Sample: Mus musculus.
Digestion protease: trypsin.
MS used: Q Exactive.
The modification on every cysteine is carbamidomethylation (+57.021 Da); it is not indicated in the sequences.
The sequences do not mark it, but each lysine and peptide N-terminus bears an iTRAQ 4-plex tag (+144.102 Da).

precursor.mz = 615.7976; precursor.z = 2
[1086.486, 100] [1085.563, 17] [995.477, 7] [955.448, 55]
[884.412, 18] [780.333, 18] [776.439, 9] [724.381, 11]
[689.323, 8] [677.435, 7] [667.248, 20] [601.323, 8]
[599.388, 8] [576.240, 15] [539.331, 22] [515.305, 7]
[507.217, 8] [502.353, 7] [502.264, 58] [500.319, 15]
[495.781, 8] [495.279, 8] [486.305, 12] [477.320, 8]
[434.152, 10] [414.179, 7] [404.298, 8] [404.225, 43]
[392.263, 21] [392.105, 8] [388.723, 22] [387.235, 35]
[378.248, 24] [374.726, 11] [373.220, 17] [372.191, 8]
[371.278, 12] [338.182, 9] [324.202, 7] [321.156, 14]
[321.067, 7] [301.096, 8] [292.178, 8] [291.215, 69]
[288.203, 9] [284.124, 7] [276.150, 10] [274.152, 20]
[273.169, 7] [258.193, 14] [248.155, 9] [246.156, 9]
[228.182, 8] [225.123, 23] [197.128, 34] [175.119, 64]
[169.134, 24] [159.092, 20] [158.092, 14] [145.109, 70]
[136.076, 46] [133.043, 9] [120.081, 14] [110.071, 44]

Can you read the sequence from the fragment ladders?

The precursor ion (m/z 615.7976, charge 2+) has a neutral mass of 1229.581 Da.

y ladder, read from the C-terminal end, beginning with water plus a proton (19.018):
y1 175.119: +156.101 = R
y2 338.182: +163.063 = Y
y 724.381: +386.199 = residues left unassigned
y 884.412: +160.031 = C(+57.02)
y 955.448: +71.036 = A
Final y -> MH+: 275.14 = M with the terminal +144.10

b ions: N-terminus first, starting mass one proton (1.007):
b1 276.150: +275.143 = M with the terminal +144.10
b3 507.217: +231.067 = a mass that would fit A + C(+57.02)
b4 667.248: +160.031 = C(+57.02)
b5 780.333: +113.085 = L/I
From the last b ion up to MH+ less water: 432.24 = a mass that would fit C(+57.02) + K(+144.10)

From b 780.333, y 338.182 and the neutral mass: 113.08 = L/I

The spectrum matches MACCLLYR, whose calculated mass is 1229.584 Da. Caveat: nothing in these steps tells L from I.

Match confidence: 99%
Assigned peaks:
133.04 imm. C(cam)
136.08 imm. Y
145.11 tag ion
158.09 y1-NH3
175.12 y1
248.16 a1
276.15 b1
321.16 y2-NH3
338.18 y2
392.11 int(ACC)
434.15 int(CCL)
507.22 b3
667.25 b4
724.38 y5
780.33 b5
884.41 y6
955.45 y7